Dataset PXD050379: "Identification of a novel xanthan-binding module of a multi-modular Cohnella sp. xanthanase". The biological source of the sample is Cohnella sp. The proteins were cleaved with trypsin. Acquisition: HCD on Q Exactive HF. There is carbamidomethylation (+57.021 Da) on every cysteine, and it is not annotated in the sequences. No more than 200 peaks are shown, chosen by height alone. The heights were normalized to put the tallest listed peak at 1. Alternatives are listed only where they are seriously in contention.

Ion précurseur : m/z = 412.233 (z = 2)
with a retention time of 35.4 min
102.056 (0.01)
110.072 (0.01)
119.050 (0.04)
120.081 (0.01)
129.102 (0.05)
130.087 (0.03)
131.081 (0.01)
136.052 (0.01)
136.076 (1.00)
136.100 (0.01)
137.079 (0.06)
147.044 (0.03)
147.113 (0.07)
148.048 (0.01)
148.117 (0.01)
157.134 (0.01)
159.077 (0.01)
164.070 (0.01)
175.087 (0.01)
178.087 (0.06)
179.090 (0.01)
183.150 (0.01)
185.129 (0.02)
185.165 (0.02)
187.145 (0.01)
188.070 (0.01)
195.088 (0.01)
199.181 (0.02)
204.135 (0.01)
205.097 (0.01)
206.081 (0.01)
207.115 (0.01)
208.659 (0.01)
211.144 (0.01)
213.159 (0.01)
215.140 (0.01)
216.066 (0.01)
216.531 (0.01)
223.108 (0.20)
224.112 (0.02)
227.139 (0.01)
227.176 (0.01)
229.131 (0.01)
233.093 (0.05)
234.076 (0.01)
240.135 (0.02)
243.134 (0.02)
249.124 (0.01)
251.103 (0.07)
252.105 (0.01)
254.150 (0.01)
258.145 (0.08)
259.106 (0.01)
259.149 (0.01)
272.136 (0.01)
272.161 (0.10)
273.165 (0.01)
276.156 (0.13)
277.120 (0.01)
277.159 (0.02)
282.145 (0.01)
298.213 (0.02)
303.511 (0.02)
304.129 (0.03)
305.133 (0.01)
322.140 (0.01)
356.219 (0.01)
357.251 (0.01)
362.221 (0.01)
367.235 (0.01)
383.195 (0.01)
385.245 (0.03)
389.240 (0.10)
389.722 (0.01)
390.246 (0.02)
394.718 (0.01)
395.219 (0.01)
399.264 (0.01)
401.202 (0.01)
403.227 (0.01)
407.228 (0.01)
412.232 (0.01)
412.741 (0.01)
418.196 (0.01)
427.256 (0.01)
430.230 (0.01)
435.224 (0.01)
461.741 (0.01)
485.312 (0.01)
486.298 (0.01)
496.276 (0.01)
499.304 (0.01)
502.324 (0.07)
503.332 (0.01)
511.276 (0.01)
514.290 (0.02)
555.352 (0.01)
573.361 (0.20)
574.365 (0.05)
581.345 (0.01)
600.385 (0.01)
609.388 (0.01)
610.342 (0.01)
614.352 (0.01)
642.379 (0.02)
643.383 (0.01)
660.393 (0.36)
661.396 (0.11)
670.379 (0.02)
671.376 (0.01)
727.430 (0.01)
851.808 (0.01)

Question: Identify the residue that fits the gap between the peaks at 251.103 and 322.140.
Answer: The two peaks differ by 71.037; this matches alanine (A), residue mass 71.037.

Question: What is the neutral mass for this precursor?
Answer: First m/z − 1.00728, then × 2: 822.451 Da.

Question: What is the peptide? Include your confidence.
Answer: YSALIEK (prob. 0.99)

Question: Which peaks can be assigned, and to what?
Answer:
ion	m/z
imm Y	136.076
y6	660.393
a2	223.108
y5	573.361
y2	276.156
y6 iso1	661.396
int SAL	272.161
y3	389.240
y2-H2O	258.145
y1	147.113
b2	251.103
y4	502.324
imm Y iso1	137.079
b2-H2O	233.093
y1-H2O	129.102
y5 iso1	574.365
b3-H2O	304.129
int SALI	385.245
y1-NH3	130.087
int AL	185.129
int IE	243.134
y6-H2O	642.379
a2 iso1	224.112
int ALI	298.213
y3 iso1	390.246
y2 iso1	277.159
int LI-CO	199.181
y4 iso1	503.332
int LI	227.176
b3	322.140
precursor++	412.232
int ALIE	427.256
int SA	159.077
int AL-CO	157.134
b2 iso1	252.105
int LIE	356.219
int SAL iso1	273.165
int SAL-H2O	254.150
int SA-CO	131.081
a4	407.228
y6-H2O iso1	643.383
imm E	102.056
y5-H2O	555.352
int IE-CO	215.140
b4	435.224
y2-H2O iso1	259.149
y1 iso1	148.117
b3-H2O iso1	305.133
precursor-H2O++	403.227